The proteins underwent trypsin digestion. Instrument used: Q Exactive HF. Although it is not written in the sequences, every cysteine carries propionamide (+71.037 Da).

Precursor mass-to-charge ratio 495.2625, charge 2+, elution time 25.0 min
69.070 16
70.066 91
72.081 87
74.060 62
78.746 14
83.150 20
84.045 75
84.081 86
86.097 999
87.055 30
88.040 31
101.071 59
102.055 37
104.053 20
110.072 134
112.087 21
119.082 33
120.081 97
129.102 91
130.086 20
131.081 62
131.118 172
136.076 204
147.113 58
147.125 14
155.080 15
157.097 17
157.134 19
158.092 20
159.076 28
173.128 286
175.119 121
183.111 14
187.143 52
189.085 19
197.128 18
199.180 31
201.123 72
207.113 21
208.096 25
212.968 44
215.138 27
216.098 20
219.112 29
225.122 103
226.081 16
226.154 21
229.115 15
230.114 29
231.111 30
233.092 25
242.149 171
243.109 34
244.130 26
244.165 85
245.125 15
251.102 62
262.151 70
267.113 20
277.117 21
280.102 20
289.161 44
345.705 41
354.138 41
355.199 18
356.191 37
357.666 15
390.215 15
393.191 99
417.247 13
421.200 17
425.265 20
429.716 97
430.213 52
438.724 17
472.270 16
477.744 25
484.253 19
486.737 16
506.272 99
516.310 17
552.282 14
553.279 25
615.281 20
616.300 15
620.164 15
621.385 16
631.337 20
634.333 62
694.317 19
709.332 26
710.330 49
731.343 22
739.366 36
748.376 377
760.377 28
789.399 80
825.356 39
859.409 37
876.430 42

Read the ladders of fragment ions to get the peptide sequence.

The precursor appears at m/z 495.2625 with charge 2+; its neutral mass is 988.510 Da.

Take water plus a proton (19.018) as the start and read the y series from the C-terminus:
y1 175.119: +156.101 = R
y2 262.151: +87.032 = S
y3 393.191: +131.040 = M
y4 506.272: +113.081 = L/I
y5 634.333: +128.061 = Q
y6 748.376: +114.043 = N
y7 876.430: +128.054 = Q
From the final y ion to the whole peptide (MH+): 113.09 = L/I

b series (read from the N-terminus; start 1.007, a proton):
b2 242.149: +241.142 = a gap consistent with L/I + Q
b3 356.191: +114.042 = N
b4 484.253: +128.062 = Q

The matching sequence is IQNQLMSR, which has a calculated mass of 988.512 Da. These steps cannot tell L from I.

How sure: high
Annotated peaks:
84.045,imm Q-NH3
86.097,imm L/I
87.055,imm N
101.071,imm Q
104.053,imm M
112.087,imm R-NH3
158.092,y1-NH3
175.119,y1
225.122,b2-NH3
242.149,b2
243.109,internal-QN
245.125,y2-NH3
262.151,y2
356.191,b3
393.191,y3
429.716,y7-H2O^2
430.213,y7-NH3^2
438.724,y7^2
484.253,b4
506.272,y4
634.333,y5
731.343,y6-NH3
748.376,y6
859.409,y7-NH3
876.430,y7